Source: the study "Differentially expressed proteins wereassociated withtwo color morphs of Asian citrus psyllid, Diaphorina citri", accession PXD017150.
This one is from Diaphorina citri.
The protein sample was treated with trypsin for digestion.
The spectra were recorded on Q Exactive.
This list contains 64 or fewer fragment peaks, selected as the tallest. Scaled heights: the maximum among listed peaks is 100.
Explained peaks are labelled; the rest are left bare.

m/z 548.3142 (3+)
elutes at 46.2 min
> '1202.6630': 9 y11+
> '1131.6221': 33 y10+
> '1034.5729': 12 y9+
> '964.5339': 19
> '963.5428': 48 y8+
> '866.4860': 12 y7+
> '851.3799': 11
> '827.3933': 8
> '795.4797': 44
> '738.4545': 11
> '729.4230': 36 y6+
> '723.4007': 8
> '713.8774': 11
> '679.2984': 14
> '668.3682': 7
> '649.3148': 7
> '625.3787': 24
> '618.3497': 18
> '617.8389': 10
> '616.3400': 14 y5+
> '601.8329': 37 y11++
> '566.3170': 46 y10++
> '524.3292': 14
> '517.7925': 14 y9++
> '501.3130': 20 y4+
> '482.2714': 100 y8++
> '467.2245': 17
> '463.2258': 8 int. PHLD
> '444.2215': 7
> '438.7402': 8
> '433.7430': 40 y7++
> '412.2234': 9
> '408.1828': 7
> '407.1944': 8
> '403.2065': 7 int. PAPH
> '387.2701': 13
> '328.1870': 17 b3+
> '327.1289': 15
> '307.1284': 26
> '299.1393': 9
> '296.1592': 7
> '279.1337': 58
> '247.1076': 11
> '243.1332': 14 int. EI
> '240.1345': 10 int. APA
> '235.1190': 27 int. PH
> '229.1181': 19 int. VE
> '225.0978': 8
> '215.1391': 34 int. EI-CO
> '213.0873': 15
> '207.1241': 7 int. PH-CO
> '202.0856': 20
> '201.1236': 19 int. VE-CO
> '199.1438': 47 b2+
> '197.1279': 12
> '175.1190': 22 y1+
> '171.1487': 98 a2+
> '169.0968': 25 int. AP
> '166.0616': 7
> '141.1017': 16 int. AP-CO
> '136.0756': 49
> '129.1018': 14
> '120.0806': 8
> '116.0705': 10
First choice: VVEIAPAPHLDINVR [0.99]
Elemental formula: C74H123N21O21
Theoretical neutral mass: 1641.9202 Da
Source protein: Pyruvate carboxylase, mitochondrial isoform X1 (LOC103506729, A0A3Q0IMQ9)
Location: 274-288
Protein's organism: Diaphorina citri
Precursor neutral mass: 1641.921 Da
Stretches of unproven order: I12-V14